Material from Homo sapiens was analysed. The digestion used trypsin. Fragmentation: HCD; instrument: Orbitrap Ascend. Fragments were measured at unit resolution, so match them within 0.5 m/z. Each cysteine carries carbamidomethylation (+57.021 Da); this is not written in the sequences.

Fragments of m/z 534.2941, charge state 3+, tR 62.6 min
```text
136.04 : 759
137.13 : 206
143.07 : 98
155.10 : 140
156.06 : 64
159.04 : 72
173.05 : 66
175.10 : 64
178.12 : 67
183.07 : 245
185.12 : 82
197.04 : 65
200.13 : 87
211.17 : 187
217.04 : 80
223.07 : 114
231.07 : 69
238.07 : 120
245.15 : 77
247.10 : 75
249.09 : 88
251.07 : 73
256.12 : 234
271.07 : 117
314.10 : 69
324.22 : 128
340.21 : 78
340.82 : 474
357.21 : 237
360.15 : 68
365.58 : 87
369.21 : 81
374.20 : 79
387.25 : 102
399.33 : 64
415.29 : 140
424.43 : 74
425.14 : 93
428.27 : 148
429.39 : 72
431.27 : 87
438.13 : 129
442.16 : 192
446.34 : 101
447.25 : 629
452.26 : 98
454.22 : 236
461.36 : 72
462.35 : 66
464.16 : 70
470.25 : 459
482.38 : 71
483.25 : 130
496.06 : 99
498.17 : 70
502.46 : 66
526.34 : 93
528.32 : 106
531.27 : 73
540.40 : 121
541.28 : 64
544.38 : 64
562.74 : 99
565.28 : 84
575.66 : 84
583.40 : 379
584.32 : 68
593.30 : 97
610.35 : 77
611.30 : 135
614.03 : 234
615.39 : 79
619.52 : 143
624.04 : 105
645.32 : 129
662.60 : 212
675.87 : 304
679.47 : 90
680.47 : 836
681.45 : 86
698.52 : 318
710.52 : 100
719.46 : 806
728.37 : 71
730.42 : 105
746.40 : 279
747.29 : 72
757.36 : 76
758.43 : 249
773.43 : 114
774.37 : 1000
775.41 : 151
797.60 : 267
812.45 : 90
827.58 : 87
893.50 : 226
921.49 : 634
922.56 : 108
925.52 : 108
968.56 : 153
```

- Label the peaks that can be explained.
    136.04 immonium Y
  155.10 y1
  223.07 a2
  251.07 b2
  256.12 y2
  340.21 y3-NH3
  340.82 y6++
  357.21 y3
  452.26 y4-H2O or b7-H2O++
  461.36 b7++
  470.25 y4
  583.40 y5
  584.32 y5 isotope
  610.35 y10-H2O++
  619.52 y10++
  645.32 b5
  675.87 y11++
  680.47 y6
  681.45 y6 isotope
  719.46 y12++
  757.36 b6-NH3
  774.37 b6
  775.41 b6 isotope
  827.58 y7
  921.49 b7
  922.56 b7 isotope

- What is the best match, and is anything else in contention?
  YSLR(+10.01)DEFPLLTTK(+8.01) (confident)

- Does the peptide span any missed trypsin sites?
  Zero missed sites.

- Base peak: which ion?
  m/z 774.37 is assigned as b6, that is, the first 6 residues (YSLRDE), charge 1+.

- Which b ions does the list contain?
  b2, b5, b6 and b7.

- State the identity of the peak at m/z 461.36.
  m/z: 461.36 | Ion: b7++ | Description: the first 7 residues (YSLRDEF), charge 2+